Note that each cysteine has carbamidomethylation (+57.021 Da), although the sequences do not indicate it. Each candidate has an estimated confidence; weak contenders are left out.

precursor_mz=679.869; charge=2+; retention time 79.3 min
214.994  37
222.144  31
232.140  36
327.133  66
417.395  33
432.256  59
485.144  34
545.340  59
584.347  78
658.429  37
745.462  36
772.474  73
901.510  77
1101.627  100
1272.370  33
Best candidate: EQSLENLIK[+72.0211]GR
Assignment confidence: good, 90%
Other possibilities: nothing close
Modifications: lactylation on K9
Formula: C57H99N17O21
From protein: Diphthine methyl ester synthase (DPH5, Q9H2P9)
Organism: Homo sapiens
Residues whose order the peaks leave open: E1-Q2, S3-L4, G10-R11
Labelled peaks:
- 232.140: y2
- 327.133: b3-H2O
- 432.256: y3
- 545.340: y4
- 658.429: y5
- 772.474: y6
- 901.510: y7
- 1101.627: y9

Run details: Source species: Homo sapiens. Conditions of this sample: strain: HepG2; material: cells; health: hepatoblastoma; genotype: wild type; extract: lysine lactylation peptide enrichment (pan anti-Kla). Cleaved with trypsin. Acquired on Q Exactive HF with HCD.